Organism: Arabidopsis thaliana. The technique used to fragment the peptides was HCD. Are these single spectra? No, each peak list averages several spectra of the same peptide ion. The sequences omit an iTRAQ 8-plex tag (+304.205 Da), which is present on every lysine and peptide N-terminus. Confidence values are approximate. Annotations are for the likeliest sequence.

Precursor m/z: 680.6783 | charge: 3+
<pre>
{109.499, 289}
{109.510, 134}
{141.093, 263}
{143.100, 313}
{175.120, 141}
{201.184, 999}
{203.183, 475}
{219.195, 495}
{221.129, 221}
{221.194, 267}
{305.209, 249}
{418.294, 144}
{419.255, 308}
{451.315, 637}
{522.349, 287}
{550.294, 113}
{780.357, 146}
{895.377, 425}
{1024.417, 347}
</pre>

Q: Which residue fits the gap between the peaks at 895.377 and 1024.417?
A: Spacing 129.040 -> glutamate (E), residue mass 129.043.

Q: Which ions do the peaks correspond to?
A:
| m/z | ion |
|---|---|
| 451.315 | y1 |
| 895.377 | b5 |
| 1024.417 | b6 |
| 419.255 | b1 |
| 522.349 | y2 |
| 305.209 | tag ion |
| 780.357 | b4 |
| 550.294 | b2 |

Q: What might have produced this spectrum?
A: {"NMDDDEVFTFAK": "secure, 99%"}

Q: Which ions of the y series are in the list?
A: y1 and y2.